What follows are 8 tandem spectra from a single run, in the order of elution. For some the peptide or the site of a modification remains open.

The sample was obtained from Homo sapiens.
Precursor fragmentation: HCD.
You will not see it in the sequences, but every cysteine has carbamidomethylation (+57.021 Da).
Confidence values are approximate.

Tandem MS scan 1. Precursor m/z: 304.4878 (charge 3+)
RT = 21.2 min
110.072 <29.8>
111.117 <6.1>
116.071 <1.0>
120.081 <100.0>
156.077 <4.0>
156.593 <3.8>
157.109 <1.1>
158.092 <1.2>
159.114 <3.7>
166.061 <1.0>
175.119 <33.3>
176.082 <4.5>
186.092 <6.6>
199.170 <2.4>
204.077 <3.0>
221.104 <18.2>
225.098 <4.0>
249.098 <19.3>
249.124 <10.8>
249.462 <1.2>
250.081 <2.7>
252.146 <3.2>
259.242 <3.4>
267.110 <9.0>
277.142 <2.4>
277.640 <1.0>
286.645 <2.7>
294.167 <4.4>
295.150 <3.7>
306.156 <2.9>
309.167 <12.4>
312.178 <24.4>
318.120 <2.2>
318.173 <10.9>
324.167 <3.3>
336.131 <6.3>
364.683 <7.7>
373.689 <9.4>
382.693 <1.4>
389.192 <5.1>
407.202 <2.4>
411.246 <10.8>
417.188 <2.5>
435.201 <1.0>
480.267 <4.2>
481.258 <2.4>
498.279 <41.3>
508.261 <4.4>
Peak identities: y1 +R (175.119), y2 +H (312.178), y2++ (156.593), y3 +V (411.246), y4 +S (498.279), y5++ +H (318.173), y6++ +E (382.693), y1-H2O (157.109), y1-NH3 (158.092), y2-H2O (294.167), y2-NH3 (295.150), y4-H2O (480.267), y5-H2O++ (309.167), y6-H2O++ (373.689), a2 (249.124), int HS (225.098), int EH-H2O (249.098), int EH (267.110), int HSV-H2O (306.156), int HSV (324.167), imm. H (110.072), imm. F (120.081)
Leading candidate: FEHSVHR
Certainty: 0.99
Precursor error: +0.7 ppm
Measured neutral mass: 910.442 Da
Order not fixed by the main ion series: none

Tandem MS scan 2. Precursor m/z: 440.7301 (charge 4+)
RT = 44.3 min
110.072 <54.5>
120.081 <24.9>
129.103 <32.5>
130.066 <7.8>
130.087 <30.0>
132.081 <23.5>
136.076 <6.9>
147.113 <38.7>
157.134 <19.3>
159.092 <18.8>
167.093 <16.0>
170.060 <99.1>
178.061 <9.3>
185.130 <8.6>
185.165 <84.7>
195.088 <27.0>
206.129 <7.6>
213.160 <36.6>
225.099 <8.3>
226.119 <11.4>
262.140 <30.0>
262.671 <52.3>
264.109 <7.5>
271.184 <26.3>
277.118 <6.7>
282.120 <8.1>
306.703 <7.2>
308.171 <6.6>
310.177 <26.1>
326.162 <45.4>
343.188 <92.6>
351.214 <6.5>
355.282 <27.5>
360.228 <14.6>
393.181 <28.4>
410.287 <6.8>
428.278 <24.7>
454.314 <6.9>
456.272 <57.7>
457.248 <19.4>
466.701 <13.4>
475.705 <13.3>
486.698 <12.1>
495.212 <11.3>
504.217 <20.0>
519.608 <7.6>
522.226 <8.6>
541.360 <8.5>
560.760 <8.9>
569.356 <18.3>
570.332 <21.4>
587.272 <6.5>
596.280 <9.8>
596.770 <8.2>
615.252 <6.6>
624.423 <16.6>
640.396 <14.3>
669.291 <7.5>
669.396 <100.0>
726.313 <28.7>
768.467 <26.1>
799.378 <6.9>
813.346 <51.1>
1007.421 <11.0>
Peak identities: y1 +K (147.113), y2 +D (262.140), y3 +M (393.181), y4 +E (522.226), y5 +F (669.291), y6 +G (726.313), y7 +S (813.346), y8++ +H (475.705), y9 +G (1007.421), y9++ (504.217), y10++ +L (560.760), y11++ +A (596.280), b6 (640.396), y1-H2O (129.103), y1-NH3 (130.087), y8-H2O++ (466.701), y9-H2O++ (495.212), y11-H2O++ (587.272), int GHS-H2O (264.109), int GHS (282.120), int LGH (308.171), imm. H (110.072), imm. F (120.081)
Leading candidate: VN(+0.98)KIIALGHSGFEMDK
Certainty: 0.90
Precursor error: -3.5 ppm
Measured neutral mass: 1758.891 Da
Order not fixed by the main ion series: V1-I5

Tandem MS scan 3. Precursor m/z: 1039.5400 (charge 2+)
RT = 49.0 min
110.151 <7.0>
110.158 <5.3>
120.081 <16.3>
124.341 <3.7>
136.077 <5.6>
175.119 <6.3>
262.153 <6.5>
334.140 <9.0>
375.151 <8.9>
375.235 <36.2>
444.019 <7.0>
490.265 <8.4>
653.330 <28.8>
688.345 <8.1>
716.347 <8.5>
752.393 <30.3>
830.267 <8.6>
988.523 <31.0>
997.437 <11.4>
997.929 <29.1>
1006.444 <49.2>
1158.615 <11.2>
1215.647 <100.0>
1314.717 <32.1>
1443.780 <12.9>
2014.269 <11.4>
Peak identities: y1 +R (175.119), y2 +S (262.153), y3 +L (375.235), y4 +D (490.265), y5 +Y (653.330), y6 +V (752.393), y8 +HV (988.523), y10 +GI (1158.615), y11 +G (1215.647), y12 +V (1314.717), b4 (375.151), int GEF (334.140), imm. F (120.081), imm. Y (136.077)
Leading candidate: STGEFLQVGGIHVVYDLSR via the M+1 peak
Certainty: 0.80
Next best: STGEFLQ(+0.98)VGGIHVVYDLSR (confidence 0.10)
Measured neutral mass: 2077.065 Da (M+1 peak)

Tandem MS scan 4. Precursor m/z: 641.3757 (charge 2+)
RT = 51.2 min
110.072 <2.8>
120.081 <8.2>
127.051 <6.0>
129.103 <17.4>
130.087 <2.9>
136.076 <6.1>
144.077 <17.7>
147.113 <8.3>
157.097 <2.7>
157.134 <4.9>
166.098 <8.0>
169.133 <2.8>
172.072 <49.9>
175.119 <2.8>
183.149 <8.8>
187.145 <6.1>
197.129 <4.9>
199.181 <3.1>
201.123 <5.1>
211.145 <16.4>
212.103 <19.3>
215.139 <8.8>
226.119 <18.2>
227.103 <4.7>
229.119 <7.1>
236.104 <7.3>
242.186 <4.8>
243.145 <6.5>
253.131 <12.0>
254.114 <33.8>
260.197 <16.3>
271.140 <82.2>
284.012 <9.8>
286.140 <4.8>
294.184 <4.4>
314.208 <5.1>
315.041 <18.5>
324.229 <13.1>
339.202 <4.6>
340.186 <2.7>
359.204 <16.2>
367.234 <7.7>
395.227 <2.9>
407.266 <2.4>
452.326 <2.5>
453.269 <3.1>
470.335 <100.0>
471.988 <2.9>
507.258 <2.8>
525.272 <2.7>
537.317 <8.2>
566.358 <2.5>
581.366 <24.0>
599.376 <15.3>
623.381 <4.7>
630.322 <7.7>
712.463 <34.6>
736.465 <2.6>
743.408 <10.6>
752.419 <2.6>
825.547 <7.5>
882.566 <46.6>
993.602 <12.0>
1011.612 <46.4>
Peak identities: y1 +K (147.113), y2 +L (260.197), y4 +PL (470.335), y5 +E (599.376), y6 +I (712.463), y7 +L (825.547), y8 +G (882.566), y9 +E (1011.612), b2 +NG (172.072), b3 +V (271.140), y1-H2O (129.103), y1-NH3 (130.087), y2-H2O (242.186), y4-H2O (452.326), y5-H2O (581.366), y9-H2O (993.602), b3-H2O (253.131), b3-NH3 (254.114), a2 (144.077), a3 (243.145), int GV (157.097), int PL-CO (183.149), int VE-CO (201.123), int PL (211.145), int EP (227.103), int VE (229.119), int GVE (286.140), int PLL (324.229), int IEP (340.186), int LIEP (453.269)
Leading candidate: NGVEGLIEPLLK
Certainty: 0.99
Precursor error: +2.2 ppm
Measured neutral mass: 1280.737 Da
Order not fixed by the main ion series: N1-G2, P9-L10

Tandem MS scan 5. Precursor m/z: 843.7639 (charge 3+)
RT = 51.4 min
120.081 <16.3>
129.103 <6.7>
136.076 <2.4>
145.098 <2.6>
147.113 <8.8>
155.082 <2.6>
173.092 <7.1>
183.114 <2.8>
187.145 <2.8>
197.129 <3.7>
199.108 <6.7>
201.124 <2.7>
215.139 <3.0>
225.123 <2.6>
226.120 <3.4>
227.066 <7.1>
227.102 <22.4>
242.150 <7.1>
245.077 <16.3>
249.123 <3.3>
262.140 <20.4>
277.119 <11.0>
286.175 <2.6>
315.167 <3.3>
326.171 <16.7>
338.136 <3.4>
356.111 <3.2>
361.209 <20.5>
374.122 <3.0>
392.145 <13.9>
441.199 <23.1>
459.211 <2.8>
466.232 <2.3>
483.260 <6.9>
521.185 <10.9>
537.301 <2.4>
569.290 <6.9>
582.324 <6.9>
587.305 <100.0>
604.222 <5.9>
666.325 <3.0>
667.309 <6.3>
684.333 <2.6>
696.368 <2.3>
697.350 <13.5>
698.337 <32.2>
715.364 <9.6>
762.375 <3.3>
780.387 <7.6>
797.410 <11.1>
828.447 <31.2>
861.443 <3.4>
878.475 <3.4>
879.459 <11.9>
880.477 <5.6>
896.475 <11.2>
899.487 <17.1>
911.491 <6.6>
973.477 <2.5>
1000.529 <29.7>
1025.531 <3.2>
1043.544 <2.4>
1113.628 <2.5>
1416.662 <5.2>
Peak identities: y1 +K (147.113), y2 +D (262.140), y3 +V (361.209), y5 +PE (587.305), y6 +Q (715.364), y7 +L (828.447), y8 +A (899.487), y9 +T (1000.529), b2 +LS (201.124), b3 +N (315.167), b7 (684.333), b8 +L (797.410), b13 (1416.662), y1-H2O (129.103), y5-H2O (569.290), y6-H2O (697.350), y6-NH3 (698.337), b2-H2O (183.114), b7-H2O (666.325), b7-NH3 (667.309), b8-NH3 (780.387), b9-H2O (878.475), b9-NH3 (879.459), int TA-CO (145.098), int PG (155.082), int TA (173.092), int IT-CO (187.145), int IT-H2O (197.129), int PE-CO (199.108), int IT (215.139), int QP (226.120), int ED-H2O (227.066), int PE (227.102), int LQ (242.150), int ED (245.077), int FE-CO (249.123), int FE (277.119), int ITA (286.175), int PEV (326.171), int EDE-H2O (356.111), int EDE (374.122), int FED (392.145), int PEVD (441.199), int DEIT (459.211), int PGTNL (483.260), int PGTNLV (582.324), imm. F (120.081)
Leading candidate: LSNPGTNLVFEDEITALQPEVDK
Certainty: 0.99
Precursor error: +2.1 ppm
Measured neutral mass: 2528.270 Da
Order not fixed by the main ion series: L1-S2, P4-N7, V9-E13, P19-E20

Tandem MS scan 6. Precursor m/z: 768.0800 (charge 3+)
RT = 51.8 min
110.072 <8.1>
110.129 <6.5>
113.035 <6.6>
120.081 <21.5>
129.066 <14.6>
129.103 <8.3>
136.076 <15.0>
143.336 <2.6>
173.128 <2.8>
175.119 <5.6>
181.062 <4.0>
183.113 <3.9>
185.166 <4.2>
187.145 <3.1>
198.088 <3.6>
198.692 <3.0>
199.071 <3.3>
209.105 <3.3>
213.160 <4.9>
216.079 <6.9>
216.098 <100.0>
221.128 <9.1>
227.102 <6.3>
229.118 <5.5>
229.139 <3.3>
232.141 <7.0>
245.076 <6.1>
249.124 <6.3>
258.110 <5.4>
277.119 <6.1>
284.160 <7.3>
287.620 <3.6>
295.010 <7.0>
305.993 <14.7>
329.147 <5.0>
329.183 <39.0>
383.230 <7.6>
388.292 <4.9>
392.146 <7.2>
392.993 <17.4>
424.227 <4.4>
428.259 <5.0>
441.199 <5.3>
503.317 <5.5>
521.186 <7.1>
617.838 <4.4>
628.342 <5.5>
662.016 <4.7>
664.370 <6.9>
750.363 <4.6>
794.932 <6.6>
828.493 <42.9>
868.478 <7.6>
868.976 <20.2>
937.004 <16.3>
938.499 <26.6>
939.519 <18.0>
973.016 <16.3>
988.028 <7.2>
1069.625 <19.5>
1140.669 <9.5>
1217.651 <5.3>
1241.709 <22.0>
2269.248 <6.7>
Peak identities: y3 +KLK (388.292), y4 +D (503.317), y9 (1069.625), y10 +A (1140.669), y11 +T (1241.709), b2 +TN (216.098), b3 +L (329.183), y1-H2O (129.103), y8-NH3 (939.519), b2-H2O (198.088), b2-NH3 (199.071), int LV-CO (185.166), int LV (213.160), int PE (227.102), int EV (229.118), int ED (245.076), int FE-CO (249.124), int FE (277.119), int FED (392.146), int PEVD (441.199), int FEDE (521.186), imm. F (120.081)
Leading candidate: TNLVFEDEITALQPEVDKLK
Certainty: 0.90
Precursor error: +3.4 ppm
Measured neutral mass: 2301.218 Da
Order not fixed by the main ion series: T1-N2, V4-I9, L12-V16, K18-K20

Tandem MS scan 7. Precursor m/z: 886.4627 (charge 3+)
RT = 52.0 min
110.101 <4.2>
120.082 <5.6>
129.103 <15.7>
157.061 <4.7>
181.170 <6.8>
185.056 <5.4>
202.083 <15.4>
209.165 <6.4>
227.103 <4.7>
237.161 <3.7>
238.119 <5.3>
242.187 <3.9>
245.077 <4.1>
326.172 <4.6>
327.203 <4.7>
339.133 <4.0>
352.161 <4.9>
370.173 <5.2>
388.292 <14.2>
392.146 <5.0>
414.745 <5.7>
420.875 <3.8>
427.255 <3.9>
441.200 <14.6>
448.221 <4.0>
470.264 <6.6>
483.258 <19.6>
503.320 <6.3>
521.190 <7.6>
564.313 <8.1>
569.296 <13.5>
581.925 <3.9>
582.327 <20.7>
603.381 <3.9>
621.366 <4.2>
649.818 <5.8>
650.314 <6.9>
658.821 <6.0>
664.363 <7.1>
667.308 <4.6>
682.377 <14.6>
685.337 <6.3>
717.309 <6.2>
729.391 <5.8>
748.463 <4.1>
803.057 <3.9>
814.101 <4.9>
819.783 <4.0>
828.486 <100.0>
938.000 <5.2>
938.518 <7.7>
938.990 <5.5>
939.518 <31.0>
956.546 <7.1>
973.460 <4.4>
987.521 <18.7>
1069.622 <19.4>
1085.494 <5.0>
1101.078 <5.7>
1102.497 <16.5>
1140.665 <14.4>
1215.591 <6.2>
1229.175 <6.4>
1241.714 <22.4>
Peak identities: y3 +KLK (388.292), y4 +D (503.320), y7 +PEV (828.486), y7++ (414.745), y8 +Q (956.546), y9 +L (1069.622), y10 +A (1140.665), y11 +T (1241.714), y11++ (621.366), y16++ (938.000), y17++ +V (987.521), y19++ +NL (1101.078), b2 +SN (202.083), y1-H2O (129.103), y2-H2O (242.187), y8-H2O (938.518), y8-NH3 (939.518), y8-NH3++ (470.264), b2-NH3 (185.056), b4-NH3 (339.133), b7-NH3 (667.308), int PE (227.103), int ED (245.077), int PEV (326.172), int NLV (327.203), int NPGT (370.173), int FED (392.146), int PEVD (441.200), int PGTNL (483.258), int FEDE (521.190), int PEVDK (569.296), int PGTNLV (582.327), int PEVDKL (682.377), imm. F (120.082)
Leading candidate: SNPGTNLVFEDEITALQPEVDKLK
Certainty: 0.90
Precursor error: +2.5 ppm
Measured neutral mass: 2656.366 Da
Order not fixed by the main ion series: S1-N2, P3-T5, N6-L7, F9-I13, P18-V20, K22-K24

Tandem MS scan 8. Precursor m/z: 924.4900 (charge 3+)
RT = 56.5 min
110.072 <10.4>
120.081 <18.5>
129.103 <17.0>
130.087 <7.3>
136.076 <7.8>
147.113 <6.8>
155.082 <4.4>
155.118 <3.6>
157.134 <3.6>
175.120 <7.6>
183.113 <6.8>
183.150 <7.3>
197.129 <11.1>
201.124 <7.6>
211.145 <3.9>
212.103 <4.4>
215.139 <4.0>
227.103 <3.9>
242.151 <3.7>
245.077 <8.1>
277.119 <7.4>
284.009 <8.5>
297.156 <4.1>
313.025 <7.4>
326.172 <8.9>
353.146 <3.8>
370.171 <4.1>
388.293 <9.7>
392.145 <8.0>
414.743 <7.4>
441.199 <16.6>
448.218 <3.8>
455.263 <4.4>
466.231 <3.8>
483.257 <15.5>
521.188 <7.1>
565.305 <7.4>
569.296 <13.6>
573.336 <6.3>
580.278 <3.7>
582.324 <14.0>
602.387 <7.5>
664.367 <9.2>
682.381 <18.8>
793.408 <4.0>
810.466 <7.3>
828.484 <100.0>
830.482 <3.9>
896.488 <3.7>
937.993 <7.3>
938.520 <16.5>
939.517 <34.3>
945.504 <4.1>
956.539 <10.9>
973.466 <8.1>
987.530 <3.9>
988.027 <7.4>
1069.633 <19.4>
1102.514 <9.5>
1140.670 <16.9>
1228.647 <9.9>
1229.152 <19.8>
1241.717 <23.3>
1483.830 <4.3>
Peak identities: y1 +K (147.113), y3 +KL (388.293), y5 +VD (602.387), y7 +PE (828.484), y7++ (414.743), y8 +Q (956.539), y9 +L (1069.633), y10 +A (1140.670), y11 +T (1241.717), y13 +EI (1483.830), y16++ +FED (937.993), y17++ +V (987.530), y22++ (1228.647), b2 +LS (201.124), b9 (896.488), y1-H2O (129.103), y1-NH3 (130.087), y7-H2O (810.466), y8-H2O (938.520), y8-NH3 (939.517), b2-H2O (183.113), b3-H2O (297.156), int PG (155.082), int IT-H2O (197.129), int NP (212.103), int IT (215.139), int PE (227.103), int LQ (242.151), int ED (245.077), int FE (277.119), int PEV (326.172), int NPGT (370.171), int FED (392.145), int PEVD (441.199), int PGTNL (483.257), int FEDE (521.188), int PEVDK (569.296), int PGTNLV (582.324), int PEVDKL (682.381), imm. F (120.081), y17++ 13C (988.027), y22++ 13C (1229.152)
Leading candidate: LSNPGTNLVFEDEITALQPEVDKLK via the M+1 peak
Certainty: 0.90
Measured neutral mass: 2770.448 Da (M+1 peak)
Order not fixed by the main ion series: L1-S2, P4-L8, F10-D12, E13-I14, P19-E20, V21-D22, K23-L24